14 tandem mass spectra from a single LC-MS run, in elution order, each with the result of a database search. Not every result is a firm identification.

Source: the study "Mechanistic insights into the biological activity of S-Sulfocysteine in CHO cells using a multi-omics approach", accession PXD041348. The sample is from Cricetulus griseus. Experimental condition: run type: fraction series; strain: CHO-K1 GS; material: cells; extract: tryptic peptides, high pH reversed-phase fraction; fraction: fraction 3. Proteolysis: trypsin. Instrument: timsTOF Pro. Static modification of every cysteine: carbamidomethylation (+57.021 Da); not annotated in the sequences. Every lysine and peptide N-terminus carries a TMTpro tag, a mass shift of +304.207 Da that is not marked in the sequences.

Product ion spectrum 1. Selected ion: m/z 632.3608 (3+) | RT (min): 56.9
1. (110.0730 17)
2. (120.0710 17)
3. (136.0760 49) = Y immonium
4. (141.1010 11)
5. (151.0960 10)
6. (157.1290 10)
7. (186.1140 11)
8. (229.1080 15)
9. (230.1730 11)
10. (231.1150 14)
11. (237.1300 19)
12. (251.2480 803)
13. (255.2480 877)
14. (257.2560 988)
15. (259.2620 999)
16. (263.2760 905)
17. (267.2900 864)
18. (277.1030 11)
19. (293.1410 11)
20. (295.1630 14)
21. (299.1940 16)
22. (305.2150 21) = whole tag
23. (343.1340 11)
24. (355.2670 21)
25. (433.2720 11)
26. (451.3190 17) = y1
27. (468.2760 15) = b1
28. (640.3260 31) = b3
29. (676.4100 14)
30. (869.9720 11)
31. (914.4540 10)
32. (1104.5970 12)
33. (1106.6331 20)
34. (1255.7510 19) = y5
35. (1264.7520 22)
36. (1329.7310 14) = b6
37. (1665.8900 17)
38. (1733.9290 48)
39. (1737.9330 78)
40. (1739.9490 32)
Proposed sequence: YGDQEKDK
Estimated confidence: 55%
Competing matches: another sequence or form - 45%
Observed mass: 1894.061 Da

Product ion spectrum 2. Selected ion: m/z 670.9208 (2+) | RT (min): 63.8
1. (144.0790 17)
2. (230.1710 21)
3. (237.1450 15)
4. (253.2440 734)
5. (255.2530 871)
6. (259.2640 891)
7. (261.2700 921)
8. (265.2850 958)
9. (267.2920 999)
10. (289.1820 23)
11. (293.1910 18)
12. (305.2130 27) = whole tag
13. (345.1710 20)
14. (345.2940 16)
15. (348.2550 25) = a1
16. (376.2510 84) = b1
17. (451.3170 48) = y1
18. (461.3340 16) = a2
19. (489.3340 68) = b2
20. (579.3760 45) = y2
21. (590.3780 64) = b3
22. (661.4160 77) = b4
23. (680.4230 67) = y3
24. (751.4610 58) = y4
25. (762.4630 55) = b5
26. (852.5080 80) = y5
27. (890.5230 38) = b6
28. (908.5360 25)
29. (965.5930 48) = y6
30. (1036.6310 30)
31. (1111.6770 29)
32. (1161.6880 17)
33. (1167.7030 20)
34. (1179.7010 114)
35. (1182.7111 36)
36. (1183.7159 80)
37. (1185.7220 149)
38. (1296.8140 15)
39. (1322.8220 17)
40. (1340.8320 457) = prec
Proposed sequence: AITATQK
Estimated confidence: 90%
Observed mass: 1339.827 Da | Cleavage: one end was not made by the enzyme

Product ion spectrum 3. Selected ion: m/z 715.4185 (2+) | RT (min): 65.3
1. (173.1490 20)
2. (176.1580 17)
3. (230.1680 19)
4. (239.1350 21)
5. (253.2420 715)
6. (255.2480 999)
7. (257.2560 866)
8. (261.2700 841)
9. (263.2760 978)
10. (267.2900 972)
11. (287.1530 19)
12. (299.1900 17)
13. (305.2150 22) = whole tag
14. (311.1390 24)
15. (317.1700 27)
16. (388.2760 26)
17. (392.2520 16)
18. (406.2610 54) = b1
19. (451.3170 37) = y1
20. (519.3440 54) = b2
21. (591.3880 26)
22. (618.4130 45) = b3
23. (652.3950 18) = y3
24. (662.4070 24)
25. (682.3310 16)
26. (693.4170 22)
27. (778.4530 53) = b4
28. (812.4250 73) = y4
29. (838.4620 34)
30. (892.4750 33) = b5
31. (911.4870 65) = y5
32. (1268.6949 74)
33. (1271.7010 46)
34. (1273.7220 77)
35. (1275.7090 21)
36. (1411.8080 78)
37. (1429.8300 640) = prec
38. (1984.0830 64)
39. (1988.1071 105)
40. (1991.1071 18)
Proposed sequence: TIVCNSK
Estimated confidence: 85%
Competing matches: another sequence or form - 15%
Observed mass: 1428.822 Da | Cleavage: one end was not made by the enzyme

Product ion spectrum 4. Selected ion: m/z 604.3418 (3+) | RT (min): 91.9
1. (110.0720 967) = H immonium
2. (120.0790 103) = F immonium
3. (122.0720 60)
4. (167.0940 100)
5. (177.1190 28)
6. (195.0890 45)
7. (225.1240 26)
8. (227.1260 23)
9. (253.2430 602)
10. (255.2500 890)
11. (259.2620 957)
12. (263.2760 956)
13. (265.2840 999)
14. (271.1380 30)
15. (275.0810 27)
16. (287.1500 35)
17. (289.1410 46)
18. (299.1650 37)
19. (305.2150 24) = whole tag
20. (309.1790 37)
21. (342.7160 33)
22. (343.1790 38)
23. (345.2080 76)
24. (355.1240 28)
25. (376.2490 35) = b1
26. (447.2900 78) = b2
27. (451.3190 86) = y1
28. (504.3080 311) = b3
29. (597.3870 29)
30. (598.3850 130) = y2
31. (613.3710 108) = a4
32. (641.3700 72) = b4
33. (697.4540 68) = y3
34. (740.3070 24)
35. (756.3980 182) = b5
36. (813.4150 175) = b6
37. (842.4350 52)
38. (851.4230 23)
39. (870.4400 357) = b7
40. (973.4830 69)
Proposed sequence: AAGHDGGMIVFK
Estimated confidence: 99%
Observed mass: 1810.004 Da | Cleavage: one end was not made by the enzyme

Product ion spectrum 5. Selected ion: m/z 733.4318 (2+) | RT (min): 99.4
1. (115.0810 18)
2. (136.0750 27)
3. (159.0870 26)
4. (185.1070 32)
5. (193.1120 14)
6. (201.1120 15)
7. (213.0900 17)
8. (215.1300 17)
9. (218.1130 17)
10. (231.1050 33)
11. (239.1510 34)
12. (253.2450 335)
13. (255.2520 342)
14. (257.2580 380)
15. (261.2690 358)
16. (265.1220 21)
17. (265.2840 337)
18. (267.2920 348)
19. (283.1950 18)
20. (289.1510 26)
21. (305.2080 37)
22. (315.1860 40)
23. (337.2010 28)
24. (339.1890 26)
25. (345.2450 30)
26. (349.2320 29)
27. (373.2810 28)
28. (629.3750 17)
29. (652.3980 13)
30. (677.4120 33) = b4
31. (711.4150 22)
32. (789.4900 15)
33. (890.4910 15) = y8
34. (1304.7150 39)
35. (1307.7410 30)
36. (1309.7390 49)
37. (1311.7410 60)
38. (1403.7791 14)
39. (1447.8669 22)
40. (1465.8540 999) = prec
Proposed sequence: SALTLATETVR
Estimated confidence: 50%
Competing matches: another sequence or form - 50%
Observed mass: 1464.849 Da

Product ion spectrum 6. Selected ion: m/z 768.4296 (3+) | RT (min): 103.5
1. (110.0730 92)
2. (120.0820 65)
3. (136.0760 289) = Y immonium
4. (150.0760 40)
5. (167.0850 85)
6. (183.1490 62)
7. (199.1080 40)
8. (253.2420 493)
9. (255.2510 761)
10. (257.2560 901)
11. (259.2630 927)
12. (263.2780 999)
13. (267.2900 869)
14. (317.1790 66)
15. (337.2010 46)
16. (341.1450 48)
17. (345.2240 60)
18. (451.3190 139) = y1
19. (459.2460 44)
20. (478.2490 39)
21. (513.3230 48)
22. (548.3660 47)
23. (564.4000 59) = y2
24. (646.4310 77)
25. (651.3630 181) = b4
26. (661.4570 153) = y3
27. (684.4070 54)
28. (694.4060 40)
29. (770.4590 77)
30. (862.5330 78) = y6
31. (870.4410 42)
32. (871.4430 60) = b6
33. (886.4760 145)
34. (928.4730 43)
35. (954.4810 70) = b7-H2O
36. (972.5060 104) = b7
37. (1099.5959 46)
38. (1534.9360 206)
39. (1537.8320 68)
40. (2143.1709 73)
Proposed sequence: TSTGYGTLVQEGGSPIK
Estimated confidence: 90%
Observed mass: 2302.267 Da | Cleavage: one end was not made by the enzyme

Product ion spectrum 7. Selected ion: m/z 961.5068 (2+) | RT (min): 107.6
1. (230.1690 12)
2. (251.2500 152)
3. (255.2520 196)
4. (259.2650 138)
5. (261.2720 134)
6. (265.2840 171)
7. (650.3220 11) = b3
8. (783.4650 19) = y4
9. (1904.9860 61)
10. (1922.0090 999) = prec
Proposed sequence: NCAVEFNFGQK
Estimated confidence: 60%
Competing matches: another sequence or form - 40%
Observed mass: 1920.999 Da

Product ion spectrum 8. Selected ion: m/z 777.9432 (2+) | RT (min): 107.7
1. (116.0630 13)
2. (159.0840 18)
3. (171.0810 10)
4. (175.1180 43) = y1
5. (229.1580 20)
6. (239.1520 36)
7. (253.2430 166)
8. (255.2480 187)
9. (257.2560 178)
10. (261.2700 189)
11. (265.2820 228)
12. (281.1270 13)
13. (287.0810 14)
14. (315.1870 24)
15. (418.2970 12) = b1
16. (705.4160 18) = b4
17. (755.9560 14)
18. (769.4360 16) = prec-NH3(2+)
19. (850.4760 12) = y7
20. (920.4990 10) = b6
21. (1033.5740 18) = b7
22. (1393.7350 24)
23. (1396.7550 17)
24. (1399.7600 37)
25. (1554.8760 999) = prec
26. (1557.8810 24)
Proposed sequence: LGTESQIFISR
Estimated confidence: 90%
Observed mass: 1553.872 Da | Cleavage: one end was not made by the enzyme

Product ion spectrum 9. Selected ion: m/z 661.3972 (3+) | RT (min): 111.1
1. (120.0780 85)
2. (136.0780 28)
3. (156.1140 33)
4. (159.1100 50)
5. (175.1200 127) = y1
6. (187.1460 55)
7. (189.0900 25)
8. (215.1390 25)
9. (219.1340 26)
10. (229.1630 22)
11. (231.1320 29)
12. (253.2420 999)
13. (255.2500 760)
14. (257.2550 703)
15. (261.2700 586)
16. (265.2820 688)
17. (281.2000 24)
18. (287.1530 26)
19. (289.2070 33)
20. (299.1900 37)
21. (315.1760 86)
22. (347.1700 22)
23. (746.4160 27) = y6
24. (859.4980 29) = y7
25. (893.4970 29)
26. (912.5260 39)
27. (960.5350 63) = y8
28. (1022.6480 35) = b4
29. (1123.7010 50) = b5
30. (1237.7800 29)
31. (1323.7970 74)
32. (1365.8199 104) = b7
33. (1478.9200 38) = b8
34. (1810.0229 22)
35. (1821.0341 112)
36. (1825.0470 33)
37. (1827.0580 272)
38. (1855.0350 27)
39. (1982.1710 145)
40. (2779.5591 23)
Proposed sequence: GKIDTIEIITDR
Estimated confidence: 90%
Observed mass: 1981.170 Da | Cleavage: one end was not made by the enzyme

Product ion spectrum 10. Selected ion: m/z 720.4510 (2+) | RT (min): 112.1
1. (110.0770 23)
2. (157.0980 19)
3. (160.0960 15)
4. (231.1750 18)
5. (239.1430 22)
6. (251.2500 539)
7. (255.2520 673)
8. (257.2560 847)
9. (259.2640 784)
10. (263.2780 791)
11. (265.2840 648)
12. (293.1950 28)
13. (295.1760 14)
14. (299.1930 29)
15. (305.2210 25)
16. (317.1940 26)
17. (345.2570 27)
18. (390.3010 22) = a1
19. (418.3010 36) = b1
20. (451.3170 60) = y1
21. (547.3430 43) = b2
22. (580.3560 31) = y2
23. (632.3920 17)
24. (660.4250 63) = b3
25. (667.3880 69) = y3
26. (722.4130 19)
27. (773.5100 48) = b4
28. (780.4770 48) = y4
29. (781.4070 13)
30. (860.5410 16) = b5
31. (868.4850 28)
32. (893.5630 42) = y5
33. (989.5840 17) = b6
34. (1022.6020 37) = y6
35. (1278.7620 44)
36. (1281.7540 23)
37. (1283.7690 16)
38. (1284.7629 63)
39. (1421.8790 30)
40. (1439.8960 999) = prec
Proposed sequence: IEILSEK
Estimated confidence: 85%
Competing matches: another sequence or form - 15%
Observed mass: 1438.887 Da | Cleavage: one end was not made by the enzyme

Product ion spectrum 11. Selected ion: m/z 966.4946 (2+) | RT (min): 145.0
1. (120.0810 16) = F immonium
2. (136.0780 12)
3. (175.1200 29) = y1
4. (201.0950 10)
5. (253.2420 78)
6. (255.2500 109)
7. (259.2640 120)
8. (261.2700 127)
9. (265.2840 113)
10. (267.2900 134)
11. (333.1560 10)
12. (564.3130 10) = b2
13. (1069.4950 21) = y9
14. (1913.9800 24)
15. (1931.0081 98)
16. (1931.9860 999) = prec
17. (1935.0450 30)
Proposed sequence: CVISVPSFFTDAER
Estimated confidence: 60%
Competing matches: another sequence or form - 40%
Observed mass: 1930.975 Da

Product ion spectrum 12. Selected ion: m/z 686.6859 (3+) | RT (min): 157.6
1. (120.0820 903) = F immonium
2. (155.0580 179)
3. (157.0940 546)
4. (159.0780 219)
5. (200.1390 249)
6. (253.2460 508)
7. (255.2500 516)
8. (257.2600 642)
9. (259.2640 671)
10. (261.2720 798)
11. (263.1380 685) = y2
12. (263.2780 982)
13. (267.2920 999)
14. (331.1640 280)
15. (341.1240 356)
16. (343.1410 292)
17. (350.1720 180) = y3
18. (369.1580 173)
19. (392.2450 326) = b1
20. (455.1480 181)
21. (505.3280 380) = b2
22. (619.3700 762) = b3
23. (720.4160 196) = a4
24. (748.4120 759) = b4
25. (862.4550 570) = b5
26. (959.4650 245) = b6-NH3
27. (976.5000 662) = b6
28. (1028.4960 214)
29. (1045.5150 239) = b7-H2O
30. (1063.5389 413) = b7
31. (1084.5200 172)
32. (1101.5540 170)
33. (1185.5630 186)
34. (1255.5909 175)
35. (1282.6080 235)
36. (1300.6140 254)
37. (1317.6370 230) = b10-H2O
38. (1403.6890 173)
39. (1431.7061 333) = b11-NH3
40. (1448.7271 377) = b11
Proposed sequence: SLNENNSTGNIFISPF
Estimated confidence: 99%
Observed mass: 2057.036 Da | Cleavage: one end was not made by the enzyme

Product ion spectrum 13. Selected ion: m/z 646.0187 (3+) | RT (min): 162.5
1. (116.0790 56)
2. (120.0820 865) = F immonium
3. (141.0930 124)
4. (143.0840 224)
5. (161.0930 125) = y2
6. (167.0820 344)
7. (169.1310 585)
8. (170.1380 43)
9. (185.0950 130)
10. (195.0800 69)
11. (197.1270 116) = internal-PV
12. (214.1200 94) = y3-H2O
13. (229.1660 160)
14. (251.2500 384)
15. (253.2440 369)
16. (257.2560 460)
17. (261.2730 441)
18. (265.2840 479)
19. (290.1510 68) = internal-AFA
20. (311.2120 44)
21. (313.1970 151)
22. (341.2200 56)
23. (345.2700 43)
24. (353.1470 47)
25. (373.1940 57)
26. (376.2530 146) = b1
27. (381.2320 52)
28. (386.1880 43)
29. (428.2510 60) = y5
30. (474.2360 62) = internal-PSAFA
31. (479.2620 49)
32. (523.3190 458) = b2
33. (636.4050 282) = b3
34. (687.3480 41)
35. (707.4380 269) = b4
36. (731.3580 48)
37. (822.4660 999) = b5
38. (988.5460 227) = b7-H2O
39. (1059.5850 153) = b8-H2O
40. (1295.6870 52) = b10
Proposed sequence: AFLADPSAFAAAAPVAAA
Estimated confidence: 90%
Observed mass: 1935.034 Da | Cleavage: one end was not made by the enzyme

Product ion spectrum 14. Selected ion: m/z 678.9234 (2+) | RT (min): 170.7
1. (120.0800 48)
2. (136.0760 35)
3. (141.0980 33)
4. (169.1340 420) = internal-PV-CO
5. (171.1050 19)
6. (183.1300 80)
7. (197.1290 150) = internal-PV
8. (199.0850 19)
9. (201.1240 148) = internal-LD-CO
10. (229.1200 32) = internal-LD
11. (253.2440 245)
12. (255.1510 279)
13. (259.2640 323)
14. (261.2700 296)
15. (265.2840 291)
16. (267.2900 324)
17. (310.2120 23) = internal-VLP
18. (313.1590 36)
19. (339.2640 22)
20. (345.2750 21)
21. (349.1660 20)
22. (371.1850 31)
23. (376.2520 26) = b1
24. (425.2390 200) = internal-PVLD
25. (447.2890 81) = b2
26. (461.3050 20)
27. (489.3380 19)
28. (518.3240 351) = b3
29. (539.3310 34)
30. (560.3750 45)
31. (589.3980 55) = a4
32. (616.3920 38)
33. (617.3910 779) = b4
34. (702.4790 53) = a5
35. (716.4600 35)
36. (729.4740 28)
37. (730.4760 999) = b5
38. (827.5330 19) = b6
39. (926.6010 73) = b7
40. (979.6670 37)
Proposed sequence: AAAVLPVLDLA
Estimated confidence: 99%
Observed mass: 1355.832 Da | Cleavage: one end was not made by the enzyme